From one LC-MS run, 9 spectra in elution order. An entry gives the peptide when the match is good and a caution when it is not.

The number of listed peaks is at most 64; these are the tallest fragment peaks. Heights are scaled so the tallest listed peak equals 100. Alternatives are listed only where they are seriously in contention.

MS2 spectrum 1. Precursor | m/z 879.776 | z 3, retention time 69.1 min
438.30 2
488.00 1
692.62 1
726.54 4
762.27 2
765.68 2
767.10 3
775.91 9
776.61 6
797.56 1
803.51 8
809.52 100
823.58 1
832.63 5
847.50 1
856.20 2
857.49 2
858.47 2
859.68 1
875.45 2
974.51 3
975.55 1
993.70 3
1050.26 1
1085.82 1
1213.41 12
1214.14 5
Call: LVPGTALPHEGSM[Oxidation]NSGVVPAC[Carbamidomethyl]ARSTL, low, 60%
Peak assignments: {"y24^3": 809.52, "y24^2": 1213.41, "b17^2": 832.63, "y19^2": 993.70, "y9": 974.51, "y9+i": 975.55}

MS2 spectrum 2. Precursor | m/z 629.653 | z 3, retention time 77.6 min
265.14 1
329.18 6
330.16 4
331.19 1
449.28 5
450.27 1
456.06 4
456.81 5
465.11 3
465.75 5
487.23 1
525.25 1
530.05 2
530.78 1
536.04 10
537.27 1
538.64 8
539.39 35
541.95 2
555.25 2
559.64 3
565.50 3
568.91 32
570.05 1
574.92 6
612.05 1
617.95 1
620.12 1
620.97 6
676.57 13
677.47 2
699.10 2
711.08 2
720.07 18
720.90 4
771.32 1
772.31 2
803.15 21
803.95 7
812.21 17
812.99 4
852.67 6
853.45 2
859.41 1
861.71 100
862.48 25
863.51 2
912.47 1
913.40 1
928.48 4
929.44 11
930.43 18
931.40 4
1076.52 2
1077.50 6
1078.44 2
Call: KHRLEDMEQALSPSVF, high, 90%
Matched intensity: 36% | Organism: Homo sapiens
Peak assignments: {"b15^2": 861.71, "y7 or b12^2": 720.07, "b14^2": 812.21, "b11^2": 676.57, "y5": 536.04}

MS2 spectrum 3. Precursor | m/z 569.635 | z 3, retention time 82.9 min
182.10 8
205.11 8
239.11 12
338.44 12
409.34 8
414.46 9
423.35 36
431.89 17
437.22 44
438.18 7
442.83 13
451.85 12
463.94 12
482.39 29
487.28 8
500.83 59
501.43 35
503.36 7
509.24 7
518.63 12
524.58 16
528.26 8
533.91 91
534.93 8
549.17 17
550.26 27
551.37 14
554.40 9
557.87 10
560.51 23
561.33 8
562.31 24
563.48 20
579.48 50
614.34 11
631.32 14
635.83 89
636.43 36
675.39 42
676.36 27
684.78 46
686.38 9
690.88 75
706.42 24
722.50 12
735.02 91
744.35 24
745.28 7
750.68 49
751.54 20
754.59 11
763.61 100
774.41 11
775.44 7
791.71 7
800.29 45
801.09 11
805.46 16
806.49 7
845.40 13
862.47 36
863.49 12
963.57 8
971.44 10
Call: KNC[Carbamidomethyl]IDITGVRLPTGY, very high, 99%
Matched intensity: 54% | Organism: Homo sapiens
Peak assignments: {"b14^2": 763.61, "b13^2": 735.02, "b11^2": 635.83, "b10^2": 579.48, "b12^2": 684.78, "y4": 437.22, "b12-H2O^2": 675.39, "y8": 862.47, "b7^2": 423.35, "b9^2": 501.43, "y9^2": 482.39, "y5": 550.26, "y6": 706.42, "b6": 744.35, "y8^2": 431.89, "y7": 805.46, "b5": 631.32, "b8-H2O^2": 442.83, "b7": 845.40, "y2": 239.11, "y8+i": 863.49, "b8^2": 451.85, "b14-H2O^2": 754.59, "b5-NH3": 614.34, "y1": 182.10, "y9": 963.57, "y4+i": 438.18, "b6+i": 745.28, "y7+i": 806.49}

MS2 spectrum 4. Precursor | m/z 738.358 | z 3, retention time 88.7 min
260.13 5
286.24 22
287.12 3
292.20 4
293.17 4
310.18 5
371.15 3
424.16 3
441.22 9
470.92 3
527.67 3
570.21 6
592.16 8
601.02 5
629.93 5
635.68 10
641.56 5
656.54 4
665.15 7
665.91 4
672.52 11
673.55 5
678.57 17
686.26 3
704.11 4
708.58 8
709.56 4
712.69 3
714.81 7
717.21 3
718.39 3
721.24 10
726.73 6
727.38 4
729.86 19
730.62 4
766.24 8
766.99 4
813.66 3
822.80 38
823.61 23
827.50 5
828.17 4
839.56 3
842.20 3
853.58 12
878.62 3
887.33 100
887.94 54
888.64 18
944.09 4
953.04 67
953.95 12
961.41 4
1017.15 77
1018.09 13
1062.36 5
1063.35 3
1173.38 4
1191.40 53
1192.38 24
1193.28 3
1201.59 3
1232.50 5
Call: RQVLDNLTMEKSDLEMQY, very high, 99%
Matched intensity: 26% | Organism: Homo sapiens
Peak assignments: {"b15^2": 887.33, "b14^2": 822.80, "b16^3": 635.68, "y3": 441.22, "b12^2": 708.58, "b13^2": 766.24, "y4": 570.21, "y2": 310.18, "b10^2": 601.02, "y2-NH3": 293.17, "y2-H2O": 292.20, "y3-NH3": 424.16, "b7": 839.56}

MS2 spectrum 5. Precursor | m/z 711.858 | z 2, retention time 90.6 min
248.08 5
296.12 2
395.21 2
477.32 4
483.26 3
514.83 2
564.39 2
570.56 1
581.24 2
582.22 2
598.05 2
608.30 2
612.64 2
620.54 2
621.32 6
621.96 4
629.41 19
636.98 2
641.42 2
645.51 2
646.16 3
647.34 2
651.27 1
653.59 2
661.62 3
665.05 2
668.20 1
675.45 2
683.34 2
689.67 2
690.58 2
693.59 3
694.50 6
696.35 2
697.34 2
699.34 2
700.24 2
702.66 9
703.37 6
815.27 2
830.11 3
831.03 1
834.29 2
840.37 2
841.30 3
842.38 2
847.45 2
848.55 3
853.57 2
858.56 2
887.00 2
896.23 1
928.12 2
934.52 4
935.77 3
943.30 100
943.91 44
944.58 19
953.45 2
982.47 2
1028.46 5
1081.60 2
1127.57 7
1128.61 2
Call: DLLVENMGRVNY, high, 90%
Matched intensity: 9% | Organism: Homo sapiens
Peak assignments: {"parent-H2O^2": 702.66, "b10": 1127.57, "b9": 1028.46, "y8": 982.47, "y5": 608.30, "b7": 815.27, "b10+i": 1128.61}

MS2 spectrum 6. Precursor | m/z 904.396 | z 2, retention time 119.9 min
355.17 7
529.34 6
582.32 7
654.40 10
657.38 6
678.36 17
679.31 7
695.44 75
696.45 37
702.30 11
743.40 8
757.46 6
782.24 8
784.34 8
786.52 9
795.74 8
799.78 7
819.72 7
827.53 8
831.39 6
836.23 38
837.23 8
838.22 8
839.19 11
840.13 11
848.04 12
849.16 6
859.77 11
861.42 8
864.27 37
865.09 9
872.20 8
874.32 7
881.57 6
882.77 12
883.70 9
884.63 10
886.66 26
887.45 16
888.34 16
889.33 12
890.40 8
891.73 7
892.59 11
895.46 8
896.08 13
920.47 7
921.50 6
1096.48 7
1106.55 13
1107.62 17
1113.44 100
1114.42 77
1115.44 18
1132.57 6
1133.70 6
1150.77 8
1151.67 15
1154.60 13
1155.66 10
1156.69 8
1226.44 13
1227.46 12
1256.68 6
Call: NIPEQLPQWDM[Oxidation]C[Carbamidomethyl]NF, high, 90%
Matched intensity: 44% | Organism: Homo sapiens
Peak assignments: {"y8": 1113.44, "y8+i": 1114.42, "b6": 695.44, "b6+i": 696.45, "b6-NH3": 678.36, "y6": 888.34, "b9": 1106.55, "y9": 1226.44, "y9+i": 1227.46, "y5": 702.30, "parent-H2O^2": 895.46, "b5": 582.32, "b6-NH3+i": 679.31, "y8-NH3": 1096.48, "b8": 920.47}

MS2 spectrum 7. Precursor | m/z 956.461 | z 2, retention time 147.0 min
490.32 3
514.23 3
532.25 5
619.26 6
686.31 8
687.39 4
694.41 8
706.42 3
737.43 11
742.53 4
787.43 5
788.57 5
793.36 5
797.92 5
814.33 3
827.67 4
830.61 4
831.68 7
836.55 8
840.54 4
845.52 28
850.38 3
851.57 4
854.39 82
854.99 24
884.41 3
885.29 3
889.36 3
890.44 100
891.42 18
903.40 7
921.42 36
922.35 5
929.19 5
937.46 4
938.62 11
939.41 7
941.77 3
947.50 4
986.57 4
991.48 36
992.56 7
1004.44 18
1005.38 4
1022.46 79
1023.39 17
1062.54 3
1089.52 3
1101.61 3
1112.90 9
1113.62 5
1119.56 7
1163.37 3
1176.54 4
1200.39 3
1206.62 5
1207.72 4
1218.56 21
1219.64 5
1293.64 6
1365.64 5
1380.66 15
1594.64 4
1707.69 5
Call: AYPSISSSGATPVFDNIW, very high, 99%
Matched intensity: 59%
Peak assignments: {"y7": 890.44, "b11": 1022.46, "b10": 921.42, "y8": 991.48, "b13": 1218.56, "b11-H2O": 1004.44, "y7+i": 891.42, "b11+i": 1023.39, "y13": 1380.66, "y5": 694.41, "y8+i": 992.56, "b10-H2O": 903.40, "y12": 1293.64, "b6": 619.26, "b14": 1365.64, "b5": 532.25, "b17": 1707.69, "y11": 1206.62, "b13+i": 1219.64, "b10+i": 922.35, "y11+i": 1207.72, "parent-H2O^2": 947.50, "b16": 1594.64, "b11-H2O+i": 1005.38, "b7": 706.42, "y9": 1062.54, "b9": 850.38, "b5-H2O": 514.23}

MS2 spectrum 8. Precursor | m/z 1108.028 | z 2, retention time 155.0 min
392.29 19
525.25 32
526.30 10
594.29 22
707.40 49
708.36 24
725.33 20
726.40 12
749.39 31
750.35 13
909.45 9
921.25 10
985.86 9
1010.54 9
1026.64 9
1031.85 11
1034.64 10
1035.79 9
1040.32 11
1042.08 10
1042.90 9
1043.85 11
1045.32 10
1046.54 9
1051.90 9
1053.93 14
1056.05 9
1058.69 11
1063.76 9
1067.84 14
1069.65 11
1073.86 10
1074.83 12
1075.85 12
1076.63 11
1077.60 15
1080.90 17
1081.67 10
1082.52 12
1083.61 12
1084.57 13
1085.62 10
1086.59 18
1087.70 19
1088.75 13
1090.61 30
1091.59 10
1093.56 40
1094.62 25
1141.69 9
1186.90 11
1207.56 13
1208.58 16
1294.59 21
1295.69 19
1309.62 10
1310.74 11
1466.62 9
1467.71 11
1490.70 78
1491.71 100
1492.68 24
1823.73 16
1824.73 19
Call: [Gln->pyro-Glu]-QGQLDSIPVSNPSC[Carbamidomethyl]PM[Oxidation]IPLY, high, 90%
Matched intensity: 41% | Organism: Homo sapiens
Peak assignments: {"y13": 1490.70, "b7-H2O": 707.40, "y9": 1093.56, "b5": 525.25, "y6": 749.39, "y9+i": 1094.62, "b6-H2O": 594.29, "y11": 1294.59, "b7": 725.33, "b17+i": 1824.73, "y3 or b4-H2O": 392.29, "y11+i": 1295.69, "b17": 1823.73, "y6+i": 750.35, "y10": 1207.56, "b7+i": 726.40, "b5+i": 526.30, "y7": 909.45, "b14": 1466.62}

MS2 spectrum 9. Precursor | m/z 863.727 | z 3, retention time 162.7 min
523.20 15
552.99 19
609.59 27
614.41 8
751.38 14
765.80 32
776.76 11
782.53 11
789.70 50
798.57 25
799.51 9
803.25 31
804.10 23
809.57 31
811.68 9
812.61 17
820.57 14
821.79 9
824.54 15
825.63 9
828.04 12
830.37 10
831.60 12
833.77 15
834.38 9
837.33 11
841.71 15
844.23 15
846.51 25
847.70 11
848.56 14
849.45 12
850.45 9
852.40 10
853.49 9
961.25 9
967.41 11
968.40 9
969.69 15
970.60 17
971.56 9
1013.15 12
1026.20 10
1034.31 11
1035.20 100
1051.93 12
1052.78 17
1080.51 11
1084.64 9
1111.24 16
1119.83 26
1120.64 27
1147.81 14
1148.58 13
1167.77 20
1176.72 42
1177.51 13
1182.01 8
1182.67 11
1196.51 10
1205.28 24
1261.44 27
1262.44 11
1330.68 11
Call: TALASAVDAM[Oxidation]DFINDATDVNDALGY, low, 60%
Peak assignments: {"b16-H2O^2": 803.25, "b22^2": 1119.83, "b19^2": 969.69, "y7": 751.38, "y9": 967.41, "y9+i": 968.40, "b7": 614.41}

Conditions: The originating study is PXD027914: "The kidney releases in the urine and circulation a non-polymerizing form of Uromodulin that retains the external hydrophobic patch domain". Source species: Homo sapiens. Experimental condition: method: Orbitrap Fusion Lumos, chymotrypsin digest, CID. The peptides result from digestion with chymotrypsin. Fragmentation | CID. Fragment masses are of low resolution, good to about 0.5 m/z.